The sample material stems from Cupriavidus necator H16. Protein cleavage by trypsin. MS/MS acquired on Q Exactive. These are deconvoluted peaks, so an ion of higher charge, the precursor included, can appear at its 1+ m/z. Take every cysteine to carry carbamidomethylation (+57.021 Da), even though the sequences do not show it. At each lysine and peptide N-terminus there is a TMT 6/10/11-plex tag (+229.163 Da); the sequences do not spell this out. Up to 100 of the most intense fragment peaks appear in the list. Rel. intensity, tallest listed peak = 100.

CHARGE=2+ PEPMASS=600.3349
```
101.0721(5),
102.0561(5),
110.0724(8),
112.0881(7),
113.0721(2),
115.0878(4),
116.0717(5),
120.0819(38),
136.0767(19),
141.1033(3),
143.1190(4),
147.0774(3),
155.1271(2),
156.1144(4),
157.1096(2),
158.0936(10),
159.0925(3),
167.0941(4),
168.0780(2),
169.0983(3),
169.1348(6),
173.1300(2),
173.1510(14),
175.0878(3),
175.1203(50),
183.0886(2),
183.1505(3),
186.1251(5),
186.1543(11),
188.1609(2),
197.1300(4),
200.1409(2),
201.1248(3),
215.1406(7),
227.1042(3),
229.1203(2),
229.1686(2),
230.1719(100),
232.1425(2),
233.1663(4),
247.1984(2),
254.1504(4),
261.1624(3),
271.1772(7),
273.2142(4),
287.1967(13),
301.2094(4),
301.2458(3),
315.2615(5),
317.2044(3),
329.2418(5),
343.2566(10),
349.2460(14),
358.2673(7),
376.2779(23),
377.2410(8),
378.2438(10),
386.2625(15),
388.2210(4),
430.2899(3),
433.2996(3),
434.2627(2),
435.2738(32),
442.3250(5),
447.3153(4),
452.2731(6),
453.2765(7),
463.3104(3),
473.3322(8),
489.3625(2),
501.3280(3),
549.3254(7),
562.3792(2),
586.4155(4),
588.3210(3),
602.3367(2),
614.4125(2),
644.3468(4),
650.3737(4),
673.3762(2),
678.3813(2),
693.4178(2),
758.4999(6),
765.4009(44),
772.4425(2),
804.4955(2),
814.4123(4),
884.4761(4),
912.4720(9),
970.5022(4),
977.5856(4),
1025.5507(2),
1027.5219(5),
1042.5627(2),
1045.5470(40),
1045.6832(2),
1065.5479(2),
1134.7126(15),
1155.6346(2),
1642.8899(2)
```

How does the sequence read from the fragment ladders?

The neutral mass of the precursor (m/z 600.3349, 2+) is 1198.655 Da.

y series, read from the C-terminus, beginning at water plus a proton (19.018):
y1 175.1203: +156.1025 = R
y3 435.2738: +260.1535 = a gap, perhaps F + L/I
y ion 814.4123: +379.1385 = an unassigned stretch
Delta (MH+ - last y): 385.25 = a gap, perhaps R, or G + V, after taking off the terminal +229.16

Start at 1.007 (a proton) and follow the b series from the N-terminus:
b1 287.1967: +286.1894 = G with the terminal +229.16
b2 386.2625: +99.0658 = V
b3 549.3254: +163.0629 = Y
b4 650.3737: +101.0483 = T
b5 765.4009: +115.0272 = D
b6 912.4720: +147.0711 = F
b7 1025.5507: +113.0787 = L/I
Step from the last b ion to MH+ less water: 156.10 = R

GVYTDFLR is the matched peptide, and its calculated mass is 1198.655 Da. The masses do not tell L from I, so that choice is not read from the ladders.

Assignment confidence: high
Peak assignments: 175.12: y1 | 435.27: y3 | 814.41: y6 | 287.20: b1 | 386.26: b2 | 549.33: b3 | 650.37: b4 | 765.40: b5 | 912.47: b6 | 1025.55: b7 | 157.11: y1-H2O | 158.09: y1-NH3 | 271.18: y2-NH3 | 358.27: a2 | 884.48: a6 | 112.09: imm. R-NH3 | 120.08: imm. F | 136.08: imm. Y | 230.17: intact tag